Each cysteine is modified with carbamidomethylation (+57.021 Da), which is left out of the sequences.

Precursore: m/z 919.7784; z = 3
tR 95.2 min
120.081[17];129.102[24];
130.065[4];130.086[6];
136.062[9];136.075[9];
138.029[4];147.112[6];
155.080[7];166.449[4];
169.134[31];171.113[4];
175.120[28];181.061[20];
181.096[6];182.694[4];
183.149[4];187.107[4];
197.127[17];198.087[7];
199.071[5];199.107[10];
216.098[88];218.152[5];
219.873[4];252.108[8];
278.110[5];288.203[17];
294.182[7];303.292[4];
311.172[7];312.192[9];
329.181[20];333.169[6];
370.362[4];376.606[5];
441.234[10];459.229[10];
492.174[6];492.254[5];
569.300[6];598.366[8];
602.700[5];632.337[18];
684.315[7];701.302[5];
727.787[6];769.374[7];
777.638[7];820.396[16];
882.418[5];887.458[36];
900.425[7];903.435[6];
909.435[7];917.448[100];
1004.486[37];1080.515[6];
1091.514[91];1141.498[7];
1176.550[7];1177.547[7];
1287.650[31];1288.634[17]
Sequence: SQLPTLEQDGGTQNPVSSPGMSQELR with an M+1 precursor - 90%
Formula: C113H186N34O44S
Intensity explained: 66%
Bond coverage: 10 of 25
From protein: Transcriptional coactivator YAP1 (YAP1, P46937)
Location: 350-375
Observed mass: 2756.313 Da (M+1 peak)
Order not fixed by the main ion series: S1-Q2, P4-N14, P15-V16, G20-M21, S22-E24
Identified fragments: 155.08 [internal PG] | 169.13 [internal PV-28] | 171.11 [internal PT-28] | 175.12 [y1] | 181.10 [internal PT-18] | 187.11 [internal VS] | 197.13 [internal PV] | 198.09 [b2-18] | 199.07 [b2-17] | 199.11 [internal PT] | 216.10 [b2] | 288.20 [y2] | 294.18 [internal LPT-18] | 311.17 [b3-18] | 312.19 [internal LPT] | 329.18 [b3] | 441.23 [internal PTLE] | 459.23 [y8^2] | 632.34 [y5] | 684.32 [internal PTLEQD] | 820.40 [y7] | 900.43 [y8-17] | 917.45 [y8] | 1004.49 [y9] | 1091.51 [y10] | 1287.65 [y12]

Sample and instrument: In terms of species, the sample is from Homo sapiens. Quiescent primary human fibroblasts were switched to isotopically labeled amino acid medium to check that the precursor amino acid pool is fully labeled before the first time point of a protein turnover study. Wild-type cells were collected at several times after the switch to follow the isotopic labeling of peptides. Conditions of this sample: strain: primary fibroblasts; material: cell pellet; genotype: wild type; time: 0 days of labeling; growth state: confluent quiescent. Digestion enzyme: trypsin. Ion dissociation was performed by HCD.